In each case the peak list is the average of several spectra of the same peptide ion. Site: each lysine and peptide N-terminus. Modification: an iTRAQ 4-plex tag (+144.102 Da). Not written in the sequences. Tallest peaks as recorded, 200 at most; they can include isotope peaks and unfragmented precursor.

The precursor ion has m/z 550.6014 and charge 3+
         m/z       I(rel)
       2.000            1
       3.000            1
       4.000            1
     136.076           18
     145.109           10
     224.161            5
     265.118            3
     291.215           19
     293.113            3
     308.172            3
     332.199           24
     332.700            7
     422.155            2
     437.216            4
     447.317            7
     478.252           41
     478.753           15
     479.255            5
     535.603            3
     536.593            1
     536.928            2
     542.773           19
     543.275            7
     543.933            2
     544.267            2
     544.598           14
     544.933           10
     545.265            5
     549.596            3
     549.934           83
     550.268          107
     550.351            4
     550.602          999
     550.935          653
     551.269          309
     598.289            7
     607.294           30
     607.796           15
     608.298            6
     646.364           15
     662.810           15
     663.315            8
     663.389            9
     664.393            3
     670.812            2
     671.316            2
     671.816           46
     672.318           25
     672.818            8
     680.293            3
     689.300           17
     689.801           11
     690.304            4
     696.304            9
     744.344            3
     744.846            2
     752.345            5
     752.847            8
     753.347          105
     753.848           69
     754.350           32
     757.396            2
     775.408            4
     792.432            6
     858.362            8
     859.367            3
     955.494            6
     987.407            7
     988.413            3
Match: YEEEYESERK
Reliability: 99%
Close rivals: -
Mods: only the fixed ones | Calculated monoisotopic mass: 1648.7824 Da | Stretches of unproven order: S7-E8
Assignments: immonium Y 136.076 | cleaved tag 145.109 | y2²⁺ 224.161 | internal-EY-CO 265.118 | y1 291.215 | internal-EY 293.113 | b1 308.172 | y4²⁺ 332.199 | y4²⁺ 13C 332.700 | internal-EEY 422.155 | b2 437.216 | y2 447.317 | y6²⁺ 478.252 | y6²⁺ 13C 478.753 | y6²⁺ 13C2 479.255 | y7²⁺ 542.773 | y7²⁺ 13C 543.275 | prec-H2O³⁺ 544.598 | prec-H2O³⁺ 13C 544.933 | prec-H2O³⁺ 13C2 545.265 | prec³⁺ 550.602 | prec³⁺ 13C 550.935 | prec³⁺ 13C2 551.269 | y8-H2O²⁺ 598.289 | y8²⁺ 607.294 | y8²⁺ 13C 607.796 | y8²⁺ 13C2 608.298 | y4-NH3 646.364 | y9-H2O²⁺ 662.810 | y9-H2O²⁺ 13C 663.315 | y4 663.389 | y4 13C 664.393 | y9²⁺ 671.816 | y9²⁺ 13C 672.318 | y9²⁺ 13C2 672.818 | b9²⁺ 680.293 | y5-NH3 775.408 | y5 792.432 | b5 858.362 | b5 13C 859.367 | y6 955.494 | b6 987.407 | b6 13C 988.413

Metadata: Organism of origin: Plasmodium falciparum. Fragmentation by HCD.